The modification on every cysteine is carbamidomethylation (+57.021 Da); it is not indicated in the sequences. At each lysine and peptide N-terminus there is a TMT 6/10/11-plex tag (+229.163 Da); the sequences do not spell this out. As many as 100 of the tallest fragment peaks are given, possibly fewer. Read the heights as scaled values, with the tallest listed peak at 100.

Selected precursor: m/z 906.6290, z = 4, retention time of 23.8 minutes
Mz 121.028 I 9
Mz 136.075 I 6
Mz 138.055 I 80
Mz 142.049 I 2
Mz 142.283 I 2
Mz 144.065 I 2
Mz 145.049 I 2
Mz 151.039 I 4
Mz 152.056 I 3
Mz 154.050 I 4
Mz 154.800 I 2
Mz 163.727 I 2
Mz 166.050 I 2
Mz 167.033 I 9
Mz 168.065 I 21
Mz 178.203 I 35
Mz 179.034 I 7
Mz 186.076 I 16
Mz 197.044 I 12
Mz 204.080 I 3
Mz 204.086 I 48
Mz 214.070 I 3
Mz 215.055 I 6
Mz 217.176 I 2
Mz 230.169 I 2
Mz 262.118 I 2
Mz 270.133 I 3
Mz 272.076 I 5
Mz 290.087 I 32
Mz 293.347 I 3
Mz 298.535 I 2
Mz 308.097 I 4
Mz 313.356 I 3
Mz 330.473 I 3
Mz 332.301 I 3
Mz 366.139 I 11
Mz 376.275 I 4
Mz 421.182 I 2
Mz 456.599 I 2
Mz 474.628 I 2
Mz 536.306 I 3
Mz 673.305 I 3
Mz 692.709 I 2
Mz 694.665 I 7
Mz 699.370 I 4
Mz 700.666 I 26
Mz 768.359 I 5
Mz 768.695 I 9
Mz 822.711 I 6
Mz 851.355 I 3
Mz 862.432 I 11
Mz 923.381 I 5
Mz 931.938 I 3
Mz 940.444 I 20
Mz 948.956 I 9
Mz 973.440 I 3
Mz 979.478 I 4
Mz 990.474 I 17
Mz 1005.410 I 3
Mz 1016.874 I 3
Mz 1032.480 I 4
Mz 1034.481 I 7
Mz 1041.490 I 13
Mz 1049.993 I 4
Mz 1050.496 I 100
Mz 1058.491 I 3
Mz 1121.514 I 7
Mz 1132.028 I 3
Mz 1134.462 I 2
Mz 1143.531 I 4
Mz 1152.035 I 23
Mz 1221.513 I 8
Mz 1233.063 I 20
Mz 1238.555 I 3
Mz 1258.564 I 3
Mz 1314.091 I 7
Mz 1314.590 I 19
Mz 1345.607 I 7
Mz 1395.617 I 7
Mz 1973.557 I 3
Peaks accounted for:
imm. Y 136.075
HexNAc fragment oxonium 138.055
HexNAc fragment oxonium 144.065
HexNAc-2H2O oxonium 168.065
HexNAc-H2O oxonium 186.076
HexNAc oxonium 204.086
whole tag 230.169
NeuGc-H2O oxonium 290.087
NeuGc oxonium 308.097
HexHexNAc oxonium 366.139
y1 376.275
y2 536.306
y9++ 673.305
y3 699.370
Y1+++ 700.666
Y2+++ 768.359
Y2+++ isotope 768.695
y4 862.432
Y0++ 948.956
y6 1034.481
Y1++ 1050.496
y7 1121.514
Y2++ 1152.035
Y3++ 1233.063
y8 1258.564
Y4++ 1314.091
Y4++ isotope 1314.590
y9 1345.607
Best match: AN[Glycan:HexNAc3Hex5NeuGc1]HSHSGDYYCK
Match confidence: 0.90
Precursor error: -1.3 ppm
Order not fixed by the main ion series: A1-H3, G7-D8

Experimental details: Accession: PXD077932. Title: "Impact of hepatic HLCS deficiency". Origin (species): Mus musculus. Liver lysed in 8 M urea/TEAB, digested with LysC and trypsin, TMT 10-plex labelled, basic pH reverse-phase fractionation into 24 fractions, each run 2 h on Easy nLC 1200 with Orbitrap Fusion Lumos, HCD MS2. Recorded for this sample: run type: fraction series; material: liver; genotype: Hlcs floxed; time: 24 h fasted; tmt mix: eGFP-injected control and iCre-injected Hlcs liver knockout; fraction: 19. The sample was digested using trypsin. The measurements used Orbitrap Fusion Lumos as the mass spectrometer and HCD for fragmentation.